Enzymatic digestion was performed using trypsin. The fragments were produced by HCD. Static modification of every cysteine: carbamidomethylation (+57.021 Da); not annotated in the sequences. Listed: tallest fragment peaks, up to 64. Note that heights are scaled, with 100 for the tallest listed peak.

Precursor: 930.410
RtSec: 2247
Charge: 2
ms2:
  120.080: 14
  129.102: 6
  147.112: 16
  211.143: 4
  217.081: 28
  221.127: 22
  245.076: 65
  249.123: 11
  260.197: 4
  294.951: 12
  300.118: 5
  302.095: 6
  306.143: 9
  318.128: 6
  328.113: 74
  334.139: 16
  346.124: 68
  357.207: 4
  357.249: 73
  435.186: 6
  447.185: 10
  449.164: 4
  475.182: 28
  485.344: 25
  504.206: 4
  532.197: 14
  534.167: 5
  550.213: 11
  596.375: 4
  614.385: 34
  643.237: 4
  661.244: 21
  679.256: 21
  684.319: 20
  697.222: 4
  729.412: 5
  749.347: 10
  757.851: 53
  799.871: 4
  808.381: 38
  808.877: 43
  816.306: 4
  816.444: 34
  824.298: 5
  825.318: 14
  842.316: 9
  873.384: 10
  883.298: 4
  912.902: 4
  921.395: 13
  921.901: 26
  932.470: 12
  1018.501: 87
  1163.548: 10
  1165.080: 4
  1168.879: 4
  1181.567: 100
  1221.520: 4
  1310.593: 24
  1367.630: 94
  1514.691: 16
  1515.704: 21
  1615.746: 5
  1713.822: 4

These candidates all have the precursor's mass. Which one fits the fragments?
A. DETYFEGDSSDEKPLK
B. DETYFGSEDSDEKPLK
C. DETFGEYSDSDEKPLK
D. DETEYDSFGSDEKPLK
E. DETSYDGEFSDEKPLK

Pick C, DETFGEYSDSDEKPLK. Matched b and y ions: 15 for A, 13 for B, 20 for C, 13 for D and 13 for E.

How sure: confident, 99%
Peaks accounted for:
120.080,immonium F
129.102,y1-H2O+
147.112,y1+
211.143,internal PL
217.081,a2+
221.127,internal TF-CO
245.076,b2+
249.123,internal TF
260.197,y2+
306.143,internal TFG
318.128,a3+
328.113,b3-H2O+
334.139,internal FGE
346.124,b3+
357.249,y3+
435.186,internal ETFG
475.182,b4-H2O+
485.344,y4+
532.197,b5-H2O+
550.213,b5+
596.375,y5-H2O+
614.385,y5+
661.244,b6-H2O+
679.256,b6+
684.319,y12++
729.412,y6+
757.851,y13++
808.381,y14++
808.877,y14++ isotope
816.444,y7+
842.316,b7+
921.901,precursor-NH3++
1018.501,y9+
1163.548,y10-H2O+
1181.567,y10+
1367.630,y12+
1514.691,y13+
1515.704,y13+ isotope
1615.746,y14+